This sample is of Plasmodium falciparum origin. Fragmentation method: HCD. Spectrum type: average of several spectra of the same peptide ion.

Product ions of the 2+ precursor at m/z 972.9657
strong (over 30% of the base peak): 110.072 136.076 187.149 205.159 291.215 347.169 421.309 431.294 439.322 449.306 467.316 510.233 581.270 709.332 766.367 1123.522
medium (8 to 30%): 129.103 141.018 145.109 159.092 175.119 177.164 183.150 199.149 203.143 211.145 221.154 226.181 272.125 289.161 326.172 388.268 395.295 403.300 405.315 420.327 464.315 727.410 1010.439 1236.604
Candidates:
1. [iTRAQ4plex]-SDYAQLLEDMQNAFR (0.99)
Intensity explained: 30%
Order taken from the database: S1-D2, E8-D9, M10-F14
Assigned peaks: {"136.076": "imm. Y", "145.109": "tag ion", "175.119": "y1", "347.169": "b2", "510.233": "b3", "581.270": "b4", "709.332": "b5", "766.367": "y6", "1010.439": "y8", "1123.522": "y9", "1236.604": "y10"}